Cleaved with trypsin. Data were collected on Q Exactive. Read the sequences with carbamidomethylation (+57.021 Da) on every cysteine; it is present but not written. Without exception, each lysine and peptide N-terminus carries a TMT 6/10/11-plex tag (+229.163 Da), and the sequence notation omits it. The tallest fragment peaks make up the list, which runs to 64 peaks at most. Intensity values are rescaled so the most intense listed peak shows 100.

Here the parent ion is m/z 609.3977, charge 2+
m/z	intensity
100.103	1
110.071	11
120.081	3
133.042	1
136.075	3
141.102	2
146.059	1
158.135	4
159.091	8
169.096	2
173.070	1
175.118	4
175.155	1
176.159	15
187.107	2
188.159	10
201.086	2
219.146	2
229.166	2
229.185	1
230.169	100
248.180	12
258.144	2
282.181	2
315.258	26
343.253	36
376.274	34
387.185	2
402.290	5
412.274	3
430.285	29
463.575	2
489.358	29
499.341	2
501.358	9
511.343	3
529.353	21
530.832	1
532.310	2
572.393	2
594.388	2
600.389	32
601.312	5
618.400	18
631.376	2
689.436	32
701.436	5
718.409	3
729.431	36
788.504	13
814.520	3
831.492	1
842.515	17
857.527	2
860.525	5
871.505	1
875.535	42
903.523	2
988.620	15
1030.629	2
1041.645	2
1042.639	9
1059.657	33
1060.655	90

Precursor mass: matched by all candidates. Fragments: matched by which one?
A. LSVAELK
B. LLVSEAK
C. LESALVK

Pick A, LSVAELK.

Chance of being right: 99%
Peak labels: 376.274 [y1], 489.358 [y2], 618.400 [y3], 689.436 [y4], 788.504 [y5], 875.535 [y6], 343.253 [b1], 430.285 [b2], 529.353 [b3], 600.389 [b4], 729.431 [b5], 842.515 [b6], 857.527 [y6-18], 412.274 [b2-18], 511.343 [b3-18], 315.258 [a1], 402.290 [a2], 501.358 [a3], 572.393 [a4], 701.436 [a5], 814.520 [a6], 169.096 [internal-SV-18], 187.107 [internal-SV], 201.086 [internal-AE], 258.144 [internal-SVA], 387.185 [internal-SVAE], 230.169 [tag ion]